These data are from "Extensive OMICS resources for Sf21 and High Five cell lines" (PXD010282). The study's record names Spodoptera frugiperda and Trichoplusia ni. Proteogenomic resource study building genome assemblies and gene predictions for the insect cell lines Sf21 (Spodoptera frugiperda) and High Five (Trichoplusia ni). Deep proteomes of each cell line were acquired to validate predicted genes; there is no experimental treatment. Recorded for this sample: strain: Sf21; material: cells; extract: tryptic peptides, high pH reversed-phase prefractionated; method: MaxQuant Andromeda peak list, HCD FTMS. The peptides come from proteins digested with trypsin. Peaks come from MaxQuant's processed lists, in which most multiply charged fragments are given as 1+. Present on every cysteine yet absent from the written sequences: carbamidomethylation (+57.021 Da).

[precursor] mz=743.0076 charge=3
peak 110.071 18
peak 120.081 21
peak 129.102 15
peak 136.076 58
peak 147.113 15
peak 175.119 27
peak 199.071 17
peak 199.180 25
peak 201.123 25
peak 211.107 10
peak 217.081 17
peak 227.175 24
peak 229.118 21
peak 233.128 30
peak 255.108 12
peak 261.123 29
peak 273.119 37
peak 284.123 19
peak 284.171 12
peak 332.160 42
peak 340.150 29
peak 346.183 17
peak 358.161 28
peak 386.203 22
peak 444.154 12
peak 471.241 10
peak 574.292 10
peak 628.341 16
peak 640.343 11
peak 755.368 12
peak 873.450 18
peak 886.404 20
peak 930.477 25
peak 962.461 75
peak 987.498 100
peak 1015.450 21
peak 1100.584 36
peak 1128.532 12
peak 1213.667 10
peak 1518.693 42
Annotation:
175.12 y1
962.46 y7
1518.69 y12
284.12 int(PAD)
332.16 int(PYA)
444.15 int(PADC)
110.07 imm H
120.08 imm F
136.08 imm Y
Ranked matches:
1. YDPYAVPADCLPGHFYWR: 60%